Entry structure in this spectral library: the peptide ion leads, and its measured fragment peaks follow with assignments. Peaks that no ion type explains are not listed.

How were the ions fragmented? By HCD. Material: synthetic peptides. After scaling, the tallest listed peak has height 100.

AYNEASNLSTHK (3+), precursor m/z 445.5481
136.075	62	imm. Y
147.113	5	y1
207.112	100	a2
216.097	14	int. NE-CO
226.082	9	int. NE-H2O
235.107	19	b2
244.092	27	int. NE
278.113	7	int. YN
284.171	6	y2
315.129	10	int. NEA
349.150	3	b3
385.219	6	y3
393.708	6	y7++
421.869	4	y11+++
429.226	12	y8++
472.250	25	y4
478.192	4	b4
484.742	12	y9-H2O++
493.747	11	y9++
541.764	4	y10-H2O++
542.256	20	y10-NH3++
550.769	67	y10++
585.334	9	y5
623.788	6	y11-NH3++
632.300	12	y11++
632.802	14	y11++ M+1
699.376	10	y6
769.383	3	y7-NH3
786.409	26	y7
857.445	33	y8
986.487	4	y9
Assignment confidence: confident, 99%

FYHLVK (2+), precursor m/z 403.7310
110.071	7	imm. H
120.081	91	imm. F
129.102	56	y1-H2O
130.086	21	y1-NH3
136.076	32	imm. Y
147.113	35	y1
223.155	5	int. HL-CO
246.181	13	y2
248.665	22	y4++
251.150	29	int. HL
283.144	87	a2
301.129	6	int. YH
311.139	13	b2
330.197	18	y5++
350.218	15	int. HLV
359.265	22	y3
394.727	5	precursor-H2O++
414.213	11	int. YHL
448.197	38	b3
478.313	7	y4-H2O
496.324	100	y4
513.282	9	int. YHLV
533.286	7	a4
561.281	27	b4
632.355	6	a5
659.387	67	y5
660.344	9	b5
Assignment confidence: confident, 98%

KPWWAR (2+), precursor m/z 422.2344
112.086	10	imm. R-NH3
158.092	12	y1-NH3
159.091	16	imm. W
175.119	77	y1
246.155	11	y2
358.186	22	y5++
394.228	13	b3-H2O
415.206	11	y3-NH3
432.234	49	y3
470.219	12	int. PWW
618.315	87	y4
715.365	100	y5
Assignment confidence: confident, 99%